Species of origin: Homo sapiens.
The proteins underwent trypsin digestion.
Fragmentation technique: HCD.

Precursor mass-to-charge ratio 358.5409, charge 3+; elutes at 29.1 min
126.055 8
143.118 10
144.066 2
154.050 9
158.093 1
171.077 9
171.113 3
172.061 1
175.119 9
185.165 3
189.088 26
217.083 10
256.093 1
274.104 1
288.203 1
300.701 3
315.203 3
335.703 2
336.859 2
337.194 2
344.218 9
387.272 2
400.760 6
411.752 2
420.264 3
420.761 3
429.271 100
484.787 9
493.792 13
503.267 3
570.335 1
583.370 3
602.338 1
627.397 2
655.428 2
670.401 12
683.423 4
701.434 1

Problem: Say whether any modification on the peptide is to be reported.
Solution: No, none to report.

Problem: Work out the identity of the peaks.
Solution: y8++ = 429.27, a2 = 189.09, y9++ = 493.79, y6-NH3 = 670.40, b2 = 217.08, int(GL-CO) = 143.12, y6++ = 344.22, y9-H2O++ = 484.79, y1 = 175.12, y7++ = 400.76, y5-NH3 = 583.37, int(GL) = 171.11, y8-H2O++ = 420.26, y8-NH3++ = 420.76, y5++ = 300.70, y3 = 387.27, y6-NH3++ = 335.70, b3 = 274.10, y2 = 288.20, b3-H2O = 256.09, y1-NH3 = 158.09

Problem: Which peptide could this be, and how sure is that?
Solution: SEGLSGRVLR, probability 99%